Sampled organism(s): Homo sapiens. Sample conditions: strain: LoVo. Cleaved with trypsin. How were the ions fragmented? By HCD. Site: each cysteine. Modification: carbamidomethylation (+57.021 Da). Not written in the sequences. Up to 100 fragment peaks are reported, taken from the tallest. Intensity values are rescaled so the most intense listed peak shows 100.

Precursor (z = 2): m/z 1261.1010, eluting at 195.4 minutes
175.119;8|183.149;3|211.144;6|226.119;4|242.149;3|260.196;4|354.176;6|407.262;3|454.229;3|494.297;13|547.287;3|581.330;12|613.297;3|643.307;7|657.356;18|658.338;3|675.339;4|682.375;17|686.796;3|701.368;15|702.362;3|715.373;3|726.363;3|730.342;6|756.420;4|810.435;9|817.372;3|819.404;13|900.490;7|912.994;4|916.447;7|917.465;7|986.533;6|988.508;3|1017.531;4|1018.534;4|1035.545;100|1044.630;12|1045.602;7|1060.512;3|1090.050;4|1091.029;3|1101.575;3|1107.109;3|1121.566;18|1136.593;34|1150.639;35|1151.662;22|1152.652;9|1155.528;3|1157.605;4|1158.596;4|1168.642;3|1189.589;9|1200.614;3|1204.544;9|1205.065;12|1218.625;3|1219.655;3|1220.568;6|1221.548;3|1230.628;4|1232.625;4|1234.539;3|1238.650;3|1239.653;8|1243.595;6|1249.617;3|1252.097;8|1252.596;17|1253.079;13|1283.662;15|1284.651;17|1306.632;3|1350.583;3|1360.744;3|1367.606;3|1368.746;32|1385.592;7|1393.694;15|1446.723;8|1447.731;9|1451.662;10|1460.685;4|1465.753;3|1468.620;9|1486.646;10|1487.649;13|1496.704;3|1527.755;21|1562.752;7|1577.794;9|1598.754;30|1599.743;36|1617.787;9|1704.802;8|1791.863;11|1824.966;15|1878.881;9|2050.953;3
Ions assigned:
* 260.196 = y2 +LK
* 407.262 = y3 +F
* 494.297 = y4 +S
* 581.330 = y5 +S
* 682.375 = y6 +T
* 810.435 = y7 +Q
* 1035.545 = y9 +PQ
* 1136.593 = y10 +T
* 1283.662 = y11 +F
* 1446.723 = y12 +Y
* 1617.787 = y14 +GN
* 1704.802 = y15 +S
* 1791.863 = y16 +S
* 1878.881 = y17 +S
* 1204.544 = y23(2+)
* 211.144 = b2 +LP
* 643.307 = b7
* 730.342 = b8 +S
* 817.372 = b9 +S
* 1385.592 = b14
* 1486.646 = b15 +T
* 1017.531 = y9-H2O
* 454.229 = b5-H2O
* 1468.620 = b15-H2O
* 183.149 = a2
* 1252.097 = parent-H2O(2+)
* 354.176 = int. PQQ
* 1018.534 = y9-H2O+i
* 1252.596 = parent-H2O(2+)+i
* 1447.731 = y12+i
* 1487.649 = b15+i
ID: LPSSSGNSSSGNYFTPQQTSSFLK
Conf.: 99%
Could also be: none
Mods: none | Calculated monoisotopic mass: 2520.1769 Da | Precursor error: +4.2 ppm | Matched intensity: 41% | Backbone bonds with an ion: 16 of 23 | Protein's organism: Homo sapiens | Stretches of unproven order: S3-N7, G11-N12, P16-Q17, L23-K24